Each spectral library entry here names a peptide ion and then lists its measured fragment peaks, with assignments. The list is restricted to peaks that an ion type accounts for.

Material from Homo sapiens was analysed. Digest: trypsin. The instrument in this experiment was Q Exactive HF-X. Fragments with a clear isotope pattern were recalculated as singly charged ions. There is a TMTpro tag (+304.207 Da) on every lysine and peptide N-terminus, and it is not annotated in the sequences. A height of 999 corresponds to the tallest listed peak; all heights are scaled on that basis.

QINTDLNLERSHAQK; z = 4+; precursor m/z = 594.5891
110.072=999 (imm H)
305.213=53 (cleaved tag)
433.273=15 (b1)
451.321=21 (y1)
515.804=21 (y6++)
643.370=27 (b3-NH3)
650.420=567 (y3)
785.931=17 (b11-H2O++)
787.478=156 (y4)
876.485=11 (b5)
1216.662=66 (b8)
1345.745=15 (b9)
1588.865=463 (b11)
1725.925=224 (b12)
Estimated confidence: 0.85